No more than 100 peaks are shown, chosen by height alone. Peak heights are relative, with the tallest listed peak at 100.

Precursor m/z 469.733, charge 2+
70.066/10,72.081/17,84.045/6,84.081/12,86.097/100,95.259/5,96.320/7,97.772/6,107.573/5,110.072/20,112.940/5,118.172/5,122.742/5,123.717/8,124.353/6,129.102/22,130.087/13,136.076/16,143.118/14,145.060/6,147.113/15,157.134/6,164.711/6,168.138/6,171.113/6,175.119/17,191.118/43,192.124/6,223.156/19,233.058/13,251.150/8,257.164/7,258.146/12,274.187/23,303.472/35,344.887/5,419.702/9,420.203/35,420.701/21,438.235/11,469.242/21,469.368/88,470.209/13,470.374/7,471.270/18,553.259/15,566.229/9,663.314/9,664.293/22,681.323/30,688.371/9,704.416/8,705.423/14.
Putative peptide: SGIQDYQK
Conf.: 99%
Modified residues: none
Calculated mass: 937.4505 Da
Intensity explained: 34%
Bonds covered: 6 of 7
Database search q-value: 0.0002
Protein match: Kinesin-like protein Klp61F (Klp61F, P46863)
Protein positions: 770-777
Ion assignments:
84.045 imm Q-NH3
84.081 imm K-NH3
86.097 imm L/I
129.102 y1-H2O
130.087 y1-NH3
136.076 imm Y
145.060 b2
147.113 y1
258.146 b3
438.235 y3
553.259 y4
663.314 y5-H2O
664.293 b6
681.323 y5

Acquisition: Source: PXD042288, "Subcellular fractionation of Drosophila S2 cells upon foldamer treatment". The material is from Drosophila melanogaster. The protein sample was treated with trypsin for digestion. Measured on Q Exactive HF (HCD).